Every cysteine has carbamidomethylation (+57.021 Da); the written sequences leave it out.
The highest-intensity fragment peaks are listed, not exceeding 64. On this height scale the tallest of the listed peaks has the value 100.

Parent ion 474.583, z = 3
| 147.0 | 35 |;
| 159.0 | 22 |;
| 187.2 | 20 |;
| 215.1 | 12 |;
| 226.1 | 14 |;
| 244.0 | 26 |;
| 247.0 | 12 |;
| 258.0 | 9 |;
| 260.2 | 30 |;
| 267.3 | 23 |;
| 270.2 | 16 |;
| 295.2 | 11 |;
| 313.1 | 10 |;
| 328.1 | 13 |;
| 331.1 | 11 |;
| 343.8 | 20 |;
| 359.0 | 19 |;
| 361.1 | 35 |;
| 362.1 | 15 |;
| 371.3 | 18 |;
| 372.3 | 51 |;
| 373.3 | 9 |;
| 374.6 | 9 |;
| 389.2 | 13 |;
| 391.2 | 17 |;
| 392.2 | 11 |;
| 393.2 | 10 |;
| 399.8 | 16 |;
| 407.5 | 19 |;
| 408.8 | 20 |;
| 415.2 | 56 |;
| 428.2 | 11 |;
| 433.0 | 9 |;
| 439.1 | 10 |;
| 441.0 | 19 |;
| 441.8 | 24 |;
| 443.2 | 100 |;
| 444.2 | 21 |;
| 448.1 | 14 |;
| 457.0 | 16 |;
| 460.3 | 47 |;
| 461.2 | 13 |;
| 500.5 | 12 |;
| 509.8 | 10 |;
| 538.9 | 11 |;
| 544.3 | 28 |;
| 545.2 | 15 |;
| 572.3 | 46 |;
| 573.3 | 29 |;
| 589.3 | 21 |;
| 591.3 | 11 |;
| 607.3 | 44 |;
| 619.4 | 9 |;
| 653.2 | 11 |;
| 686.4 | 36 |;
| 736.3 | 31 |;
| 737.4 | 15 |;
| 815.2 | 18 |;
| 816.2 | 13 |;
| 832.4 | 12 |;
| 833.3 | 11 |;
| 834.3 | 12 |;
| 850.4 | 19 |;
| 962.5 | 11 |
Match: RTNAENEFVTIK
Probability: 98%
PTMs: none
Bonds covered: 10 of 11
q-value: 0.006
Protein: Keratin, type II cytoskeletal 1 (KRT1, P04264)
Position in protein: 277-288
Marked peaks:
| 147.0 | 35 | <y1>;
| 159.0 | 22 | <?>;
| 187.2 | 20 | <?>;
| 215.1 | 12 | <?>;
| 226.1 | 14 | <?>;
| 244.0 | 26 | <?>;
| 247.0 | 12 | <?>;
| 258.0 | 9 | <b2>;
| 260.2 | 30 | <y2>;
| 267.3 | 23 | <?>;
| 270.2 | 16 | <?>;
| 295.2 | 11 | <?>;
| 313.1 | 10 | <?>;
| 328.1 | 13 | <?>;
| 331.1 | 11 | <?>;
| 343.8 | 20 | <b6 2+>;
| 359.0 | 19 | <?>;
| 361.1 | 35 | <y3>;
| 362.1 | 15 | <?>;
| 371.3 | 18 | <?>;
| 372.3 | 51 | <b3>;
| 373.3 | 9 | <b3 M+1>;
| 374.6 | 9 | <?>;
| 389.2 | 13 | <?>;
| 391.2 | 17 | <?>;
| 392.2 | 11 | <?>;
| 393.2 | 10 | <?>;
| 399.8 | 16 | <?>;
| 407.5 | 19 | <?>;
| 408.8 | 20 | <?>;
| 415.2 | 56 | <?>;
| 428.2 | 11 | <?>;
| 433.0 | 9 | <?>;
| 439.1 | 10 | <?>;
| 441.0 | 19 | <?>;
| 441.8 | 24 | <?>;
| 443.2 | 100 | <b4>;
| 444.2 | 21 | <b4 M+1>;
| 448.1 | 14 | <?>;
| 457.0 | 16 | <?>;
| 460.3 | 47 | <y4>;
| 461.2 | 13 | <y4 M+1>;
| 500.5 | 12 | <?>;
| 509.8 | 10 | <?>;
| 538.9 | 11 | <?>;
| 544.3 | 28 | <?>;
| 545.2 | 15 | <?>;
| 572.3 | 46 | <b5>;
| 573.3 | 29 | <?>;
| 589.3 | 21 | <y5-H2O>;
| 591.3 | 11 | <?>;
| 607.3 | 44 | <y5>;
| 619.4 | 9 | <?>;
| 653.2 | 11 | <?>;
| 686.4 | 36 | <b6>;
| 736.3 | 31 | <y6>;
| 737.4 | 15 | <y6 M+1>;
| 815.2 | 18 | <b7>;
| 816.2 | 13 | <?>;
| 832.4 | 12 | <?>;
| 833.3 | 11 | <?>;
| 834.3 | 12 | <?>;
| 850.4 | 19 | <y7>;
| 962.5 | 11 | <b8>

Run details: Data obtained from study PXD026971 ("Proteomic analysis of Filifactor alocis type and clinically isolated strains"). The origin of the sample is Filifactor alocis. Recorded for this sample: material: cells; medium: fastidious anaerobe agar; time: 3 days; extract: tryptic digest (PreOmics iST). For digestion, trypsin was used. Fragmentation: HCD; instrument: Orbitrap Fusion. Fragment masses are of low resolution, good to about 0.5 m/z.